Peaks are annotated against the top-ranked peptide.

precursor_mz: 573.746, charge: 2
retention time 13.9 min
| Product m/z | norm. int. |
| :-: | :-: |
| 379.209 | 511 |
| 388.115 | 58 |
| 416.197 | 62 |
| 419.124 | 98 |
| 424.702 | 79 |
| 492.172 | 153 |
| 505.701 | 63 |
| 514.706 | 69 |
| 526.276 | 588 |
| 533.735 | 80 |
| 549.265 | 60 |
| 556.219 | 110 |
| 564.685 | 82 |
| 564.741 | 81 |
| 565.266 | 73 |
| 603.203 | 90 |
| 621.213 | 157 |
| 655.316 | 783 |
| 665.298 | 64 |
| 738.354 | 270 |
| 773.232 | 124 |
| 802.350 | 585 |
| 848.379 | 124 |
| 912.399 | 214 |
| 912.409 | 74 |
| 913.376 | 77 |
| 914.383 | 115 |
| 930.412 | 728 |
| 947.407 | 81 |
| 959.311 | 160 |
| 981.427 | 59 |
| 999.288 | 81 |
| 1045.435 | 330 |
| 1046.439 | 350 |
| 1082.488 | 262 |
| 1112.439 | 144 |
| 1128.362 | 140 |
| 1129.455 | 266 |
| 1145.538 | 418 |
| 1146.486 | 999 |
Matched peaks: y3 at 379.209, b4 at 492.172, y8-NH3²⁺ at 514.706, y4 at 526.276, precursor-H2O²⁺ at 564.741, b5-H2O at 603.203, b5 at 621.213, y5 at 655.316, y6-CH4SO at 738.354, y6 at 802.350, y7-H2O at 912.399, y7-NH3 at 913.376, y7 at 930.412, y8 at 1045.435, y8 iso1 at 1046.439, precursor at 1146.486
Suggested sequence: TDQM[Oxidation]EFGFR
Probability correct: 99%
Molecular formula: C49H71N13O17S
Calculated monoisotopic mass: 1145.4812 Da
Explained intensity: 68%
Backbone bonds with an ion: 6 of 8
Source protein: TonB-dependent receptor (Amuc_0336, B2UMW9)
Residues: 543-551
Protein's organism: Akkermansia muciniphila
Precursor neutral mass: 1145.477 Da
Order not shown by the fragments: G7-R9

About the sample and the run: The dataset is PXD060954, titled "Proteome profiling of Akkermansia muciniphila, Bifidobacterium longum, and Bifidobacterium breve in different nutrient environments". The sample was sourced from Akkermansia muciniphila ATCC BAA-835. Experimental condition: strain: ATCC BAA-835; treatment: monoculture; medium: BHI base medium; material: cell pellet; time: 24 h. The sample was digested using trypsin. The mass spectrometer used for acquisition was timsTOF Pro.